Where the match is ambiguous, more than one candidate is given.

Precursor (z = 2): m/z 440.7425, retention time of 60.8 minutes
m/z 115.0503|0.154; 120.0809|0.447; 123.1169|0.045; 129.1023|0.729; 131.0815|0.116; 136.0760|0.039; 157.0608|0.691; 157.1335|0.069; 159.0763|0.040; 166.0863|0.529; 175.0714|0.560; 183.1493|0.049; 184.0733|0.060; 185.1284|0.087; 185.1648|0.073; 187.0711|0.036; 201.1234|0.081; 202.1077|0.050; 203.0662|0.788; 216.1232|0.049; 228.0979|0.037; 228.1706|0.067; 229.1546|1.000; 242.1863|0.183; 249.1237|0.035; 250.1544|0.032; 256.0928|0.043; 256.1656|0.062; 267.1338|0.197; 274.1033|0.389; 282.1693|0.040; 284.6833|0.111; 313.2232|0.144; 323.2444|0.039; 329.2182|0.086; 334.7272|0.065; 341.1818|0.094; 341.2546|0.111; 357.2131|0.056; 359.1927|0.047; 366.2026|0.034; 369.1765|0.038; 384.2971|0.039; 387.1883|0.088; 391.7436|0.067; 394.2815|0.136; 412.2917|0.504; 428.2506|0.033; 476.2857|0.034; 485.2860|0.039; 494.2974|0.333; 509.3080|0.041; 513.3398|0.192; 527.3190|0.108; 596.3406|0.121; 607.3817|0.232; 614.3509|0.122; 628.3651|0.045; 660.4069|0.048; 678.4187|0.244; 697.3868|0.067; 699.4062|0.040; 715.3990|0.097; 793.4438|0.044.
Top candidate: SDALKVTF, probability 99%
PTMs: none
Chemical formula: C40H65N9O13
Calculated mass: 879.4702 Da
Precursor mass error: +0.3 ppm
Matched intensity: 58%
Bond coverage: 7 of 7
Protein: Retrotransposon Gag-like protein 8C (RTL8C, A6ZKI3)
Residues: 60-67
Species: Homo sapiens
Interpreted peaks:
* 166.0863 = y(1)
* 267.1338 = y(2)
* 366.2026 = y(3)
* 494.2974 = y(4)
* 607.3817 = y(5)
* 678.4187 = y(6)
* 793.4438 = y(7)
* 203.0662 = b(2)
* 274.1033 = b(3)
* 387.1883 = b(4)
* 614.3509 = b(6)
* 715.3990 = b(7)
* 249.1237 = y(2)-H2O
* 476.2857 = y(4)-H2O
* 660.4069 = y(6)-H2O
* 256.0928 = b(3)-H2O
* 369.1765 = b(4)-H2O
* 596.3406 = b(6)-H2O
* 697.3868 = b(7)-H2O
* 175.0714 = a(2)
* 359.1927 = a(4)
* 157.1335 = AL-CO internal
* 159.0763 = DA-CO internal
* 185.1284 = AL internal
* 187.0711 = DA internal
* 201.1234 = VT internal
* 228.1706 = KV internal
* 242.1863 = LK internal
* 313.2232 = ALK internal
* 329.2182 = KVT internal
* 341.2546 = LKV internal
* 412.2917 = ALKV internal
* 428.2506 = DALK internal
* 120.0809 = imm. F

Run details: In terms of species, the sample is from Homo sapiens. Conditions of this sample: extract: HLA-I bound peptides (immunoprecipitation). These peptides were analyzed without prior protease digestion. The spectra come from Orbitrap Fusion Lumos, and fragmentation was by HCD.